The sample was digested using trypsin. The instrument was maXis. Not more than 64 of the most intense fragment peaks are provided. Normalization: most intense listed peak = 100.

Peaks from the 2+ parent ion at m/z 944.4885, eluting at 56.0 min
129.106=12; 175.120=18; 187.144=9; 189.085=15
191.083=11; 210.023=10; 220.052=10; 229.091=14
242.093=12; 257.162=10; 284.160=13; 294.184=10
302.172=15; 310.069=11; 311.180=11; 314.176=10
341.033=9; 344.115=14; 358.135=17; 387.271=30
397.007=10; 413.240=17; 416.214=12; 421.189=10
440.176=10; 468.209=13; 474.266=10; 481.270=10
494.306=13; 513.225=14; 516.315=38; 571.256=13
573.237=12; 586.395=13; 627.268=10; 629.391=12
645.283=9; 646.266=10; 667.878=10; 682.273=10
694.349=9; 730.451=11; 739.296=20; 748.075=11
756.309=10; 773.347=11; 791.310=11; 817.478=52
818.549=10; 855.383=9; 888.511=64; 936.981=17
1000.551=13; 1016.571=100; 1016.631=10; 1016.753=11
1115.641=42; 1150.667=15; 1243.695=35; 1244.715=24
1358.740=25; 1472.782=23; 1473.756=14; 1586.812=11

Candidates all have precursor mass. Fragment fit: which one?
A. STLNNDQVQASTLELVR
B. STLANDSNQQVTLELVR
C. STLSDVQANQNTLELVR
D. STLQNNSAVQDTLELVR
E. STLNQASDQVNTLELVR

Chosen: A (STLNNDQVQASTLELVR). Matching b and y ions: 18 for A, 8 for B, 8 for C, 8 for D and 10 for E.

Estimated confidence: firm
Peak labels: {"175.120": "y1", "189.085": "b2", "257.162": "y2-NH3", "284.160": "b3-H2O", "302.172": "b3", "358.135": "int. NDQ", "387.271": "y3", "416.214": "b4", "513.225": "b5-NH3", "516.315": "y4", "627.268": "b6-H2O", "629.391": "y5", "645.283": "b6", "730.451": "y6", "756.309": "b7-NH3", "773.347": "b7", "817.478": "y7", "855.383": "b8-NH3", "888.511": "y8", "1016.571": "y9", "1115.641": "y10", "1243.695": "y11", "1358.740": "y12", "1472.782": "y13", "1586.812": "y14"}